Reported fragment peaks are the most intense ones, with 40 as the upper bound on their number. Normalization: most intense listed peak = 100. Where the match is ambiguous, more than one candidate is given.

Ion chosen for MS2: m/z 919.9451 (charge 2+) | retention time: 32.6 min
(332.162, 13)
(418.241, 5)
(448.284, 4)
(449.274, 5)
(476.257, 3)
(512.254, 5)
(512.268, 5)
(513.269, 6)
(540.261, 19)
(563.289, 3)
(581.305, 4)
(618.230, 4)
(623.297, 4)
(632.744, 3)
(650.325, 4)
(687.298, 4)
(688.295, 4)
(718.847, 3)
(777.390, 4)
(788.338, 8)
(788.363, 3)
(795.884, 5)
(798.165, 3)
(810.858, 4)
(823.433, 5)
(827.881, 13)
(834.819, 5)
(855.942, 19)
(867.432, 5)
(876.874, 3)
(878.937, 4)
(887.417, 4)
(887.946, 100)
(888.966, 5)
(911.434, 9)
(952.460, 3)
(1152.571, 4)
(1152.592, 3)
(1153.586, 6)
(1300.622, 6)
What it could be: {"AIM(ox)AHM(ox)TVEEIYKDR": 0.99}
Modifications: oxidation on M3 and oxidation on M6
Monoisotopic mass: 1837.8703 Da
Intensity explained: 67%
Backbone bonds with an ion: 10 of 14
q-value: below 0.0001
Protein: Flotillin-1 (FLOT1, O75955)
Protein positions: 110-124
Organism: Homo sapiens
Observed mass: 1837.876 Da
Order not fixed by the main ion series: A1-I2, E10-I11, K13-R15
Assignments: 418.241 -> y_3+, 581.305 -> y_4+, 823.433 -> y_6+, 1152.592 -> y_9+, 650.325 -> y_10++, 718.847 -> y_11++, 827.881 -> y_13++, 332.162 -> b_3+, 540.261 -> b_5+, 687.298 -> b_6+, 788.338 -> b_7+, 887.417 -> b_8+, 563.289 -> y_4-H2O+, 795.884 -> y_13-CH4SO++, 623.297 -> b_6-CH4SO+, 952.460 -> b_9-CH4SO+, 512.268 -> a_5+, 887.946 -> prec-CH4SO++, 911.434 -> prec-NH3++

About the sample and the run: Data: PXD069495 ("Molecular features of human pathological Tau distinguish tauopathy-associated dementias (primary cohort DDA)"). The sample analysed here came from Homo sapiens. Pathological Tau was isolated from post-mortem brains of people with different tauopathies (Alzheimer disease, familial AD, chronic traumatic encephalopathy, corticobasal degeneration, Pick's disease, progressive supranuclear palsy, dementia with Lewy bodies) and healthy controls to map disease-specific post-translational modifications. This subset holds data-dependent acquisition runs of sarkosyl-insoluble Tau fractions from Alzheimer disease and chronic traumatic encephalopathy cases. Sample details: material: cerebral cortex; clinical group: chronic traumatic encephalopathy; extract: sarkosyl-insoluble fraction. The protein sample was treated with trypsin for digestion. MS used: timsTOF Pro.